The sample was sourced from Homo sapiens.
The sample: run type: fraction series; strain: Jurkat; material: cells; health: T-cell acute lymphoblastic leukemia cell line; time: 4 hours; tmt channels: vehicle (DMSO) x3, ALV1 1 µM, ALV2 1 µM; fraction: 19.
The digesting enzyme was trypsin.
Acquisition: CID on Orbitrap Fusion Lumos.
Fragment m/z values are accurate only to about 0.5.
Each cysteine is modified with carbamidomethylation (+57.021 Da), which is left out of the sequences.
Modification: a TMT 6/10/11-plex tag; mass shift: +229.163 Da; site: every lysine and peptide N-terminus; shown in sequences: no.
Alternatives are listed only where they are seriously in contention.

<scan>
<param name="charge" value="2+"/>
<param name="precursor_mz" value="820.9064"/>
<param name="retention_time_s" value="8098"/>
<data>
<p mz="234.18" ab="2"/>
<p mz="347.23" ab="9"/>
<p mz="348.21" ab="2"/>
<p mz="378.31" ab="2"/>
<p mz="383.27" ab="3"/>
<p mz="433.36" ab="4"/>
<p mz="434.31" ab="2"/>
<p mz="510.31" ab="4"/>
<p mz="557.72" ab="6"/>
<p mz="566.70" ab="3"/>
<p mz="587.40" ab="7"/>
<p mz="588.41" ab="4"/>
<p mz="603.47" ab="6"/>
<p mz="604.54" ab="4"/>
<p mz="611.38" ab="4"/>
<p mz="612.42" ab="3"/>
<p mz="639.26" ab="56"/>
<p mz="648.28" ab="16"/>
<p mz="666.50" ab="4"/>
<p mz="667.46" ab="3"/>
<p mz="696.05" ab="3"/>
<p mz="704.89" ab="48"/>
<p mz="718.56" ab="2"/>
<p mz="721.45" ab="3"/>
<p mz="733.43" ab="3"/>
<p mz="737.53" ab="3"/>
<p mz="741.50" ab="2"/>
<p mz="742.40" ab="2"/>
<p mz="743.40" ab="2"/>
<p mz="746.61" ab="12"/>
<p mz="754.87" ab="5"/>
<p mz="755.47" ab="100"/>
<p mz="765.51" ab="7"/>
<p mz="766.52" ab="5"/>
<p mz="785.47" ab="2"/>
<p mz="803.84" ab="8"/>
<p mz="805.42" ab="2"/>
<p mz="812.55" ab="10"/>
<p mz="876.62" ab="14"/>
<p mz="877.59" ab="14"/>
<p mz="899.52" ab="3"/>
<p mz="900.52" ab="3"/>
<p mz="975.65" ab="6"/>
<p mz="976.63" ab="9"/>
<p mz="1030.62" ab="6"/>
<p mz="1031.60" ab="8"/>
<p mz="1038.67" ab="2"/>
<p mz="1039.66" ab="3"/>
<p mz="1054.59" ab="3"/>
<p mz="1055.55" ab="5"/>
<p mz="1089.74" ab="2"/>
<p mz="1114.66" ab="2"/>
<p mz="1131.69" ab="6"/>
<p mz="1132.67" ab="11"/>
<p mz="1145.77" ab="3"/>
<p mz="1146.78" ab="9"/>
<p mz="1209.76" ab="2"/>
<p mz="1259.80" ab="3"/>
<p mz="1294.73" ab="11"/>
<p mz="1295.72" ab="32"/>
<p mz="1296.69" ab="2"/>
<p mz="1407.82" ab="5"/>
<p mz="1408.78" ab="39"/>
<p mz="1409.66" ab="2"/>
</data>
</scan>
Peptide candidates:
1) ELDPTNMTYITN (highly likely)
Modified residues: only the fixed ones
Chemical formula: C68[13C]4H114N15[15N]O25S
Precursor mass error: +1.0 ppm
Intensity explained: 12%
Species: Homo sapiens
Cleavage: one end was not made by the enzyme
What each peak is: y2+ at 234.18, y3+ at 347.23, y4+ at 510.31, y5+ at 611.38, y9+ at 1054.59, b3+ at 587.40, b5+ at 785.47, b6+ at 899.52, b7+ at 1030.62, b8+ at 1131.69, b9+ at 1294.73, b10+ at 1407.82, b4-H2O+ at 666.50, b8-NH3+ at 1114.66